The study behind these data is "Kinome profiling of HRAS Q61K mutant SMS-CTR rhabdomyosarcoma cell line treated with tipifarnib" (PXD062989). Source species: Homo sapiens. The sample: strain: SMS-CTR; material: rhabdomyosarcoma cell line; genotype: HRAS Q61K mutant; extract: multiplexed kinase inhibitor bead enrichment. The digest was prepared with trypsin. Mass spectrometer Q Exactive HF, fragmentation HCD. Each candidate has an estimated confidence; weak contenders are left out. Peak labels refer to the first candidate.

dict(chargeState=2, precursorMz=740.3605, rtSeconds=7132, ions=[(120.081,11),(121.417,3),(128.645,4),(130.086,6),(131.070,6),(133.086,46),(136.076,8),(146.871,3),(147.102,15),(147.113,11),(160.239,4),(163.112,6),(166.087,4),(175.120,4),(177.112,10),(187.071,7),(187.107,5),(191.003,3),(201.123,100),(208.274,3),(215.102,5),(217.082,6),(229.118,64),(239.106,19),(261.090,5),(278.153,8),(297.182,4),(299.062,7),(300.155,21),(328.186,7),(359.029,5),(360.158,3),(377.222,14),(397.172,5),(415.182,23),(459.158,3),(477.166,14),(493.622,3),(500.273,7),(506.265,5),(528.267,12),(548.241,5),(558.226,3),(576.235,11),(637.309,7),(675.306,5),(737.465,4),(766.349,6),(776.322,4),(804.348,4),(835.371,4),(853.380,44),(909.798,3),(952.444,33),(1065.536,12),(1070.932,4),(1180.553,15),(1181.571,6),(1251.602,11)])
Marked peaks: 147.113: y1, 278.153: y2, 377.222: y3, 506.265: y4, 637.309: y5, 766.349: y6, 853.380: y7, 952.444: y8, 1065.536: y9, 1180.553: y10, 1251.602: y11, 229.118: b2, 300.155: b3, 415.182: b4, 528.267: b5, 130.086: y1-NH3, 835.371: y7-H2O, 397.172: b4-H2O, 201.123: a2, 500.273: a5, 187.071: int AD, 187.107: int VS, 217.082: int SE, 261.090: int EM, 328.186: int DLV, 360.158: int MEV, 477.166: int SEME
Rank 1: DLADLVSEMEVMK
Chance of being right: 99%
PTMs: none | Molecular formula: C62H106N14O23S2 | Theoretical neutral mass: 1478.6997 Da | Cleavages seen: 11 of 12 | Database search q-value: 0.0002 | Protein match: Fibroblast growth factor receptor 4 (FGFR4, P22455) | Position in protein: 513-525 | Taxon: Homo sapiens | Residues whose order the peaks leave open: D1-L2